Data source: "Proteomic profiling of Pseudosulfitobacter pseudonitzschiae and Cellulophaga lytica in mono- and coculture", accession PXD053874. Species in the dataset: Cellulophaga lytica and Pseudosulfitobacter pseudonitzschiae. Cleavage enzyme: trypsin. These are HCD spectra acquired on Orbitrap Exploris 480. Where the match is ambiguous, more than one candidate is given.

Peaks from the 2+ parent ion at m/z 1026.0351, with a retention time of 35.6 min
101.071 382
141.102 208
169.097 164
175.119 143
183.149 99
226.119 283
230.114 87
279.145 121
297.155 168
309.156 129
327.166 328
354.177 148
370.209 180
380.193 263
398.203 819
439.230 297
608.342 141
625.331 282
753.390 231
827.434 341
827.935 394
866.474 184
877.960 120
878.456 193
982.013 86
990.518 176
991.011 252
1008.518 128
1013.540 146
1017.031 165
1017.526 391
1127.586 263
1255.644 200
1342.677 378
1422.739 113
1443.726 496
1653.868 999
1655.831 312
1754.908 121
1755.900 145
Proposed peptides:
#1 APQTPITSQNFLQSVTYR	99%
Modifications: none
Molecular formula: C91H143N25O29
Theoretical neutral mass: 2050.0484 Da
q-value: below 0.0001
Organism: Cellulophaga lytica
Neutral mass: 2050.056 Da
Order taken from the database: P5-I6, S14-V15, T16-Y17
Ions assigned:
  175.119 y1
  439.230 y3
  625.331 y5
  753.390 y6
  866.474 y7
  1013.540 y8
  1127.586 y9
  1255.644 y10
  1342.677 y11
  1443.726 y12
  1653.868 y14
  827.434 y14^2+
  1754.908 y15
  877.960 y15^2+
  990.518 y17^2+
  169.097 b2
  297.155 b3
  398.203 b4
  608.342 b6
  279.145 b3-H2O
  380.193 b4-H2O
  141.102 a2
  370.209 a4
  1017.031 prec-H2O^2+
  1017.526 prec-NH3^2+
  226.119 internal PQ
  230.114 internal QT
  309.156 internal PQT-H2O
  327.166 internal PQT
  101.071 imm. Q
  827.935 y14^2+ M+1
  878.456 y15^2+ M+1
  991.011 y17^2+ M+1
  1755.900 y15 M+1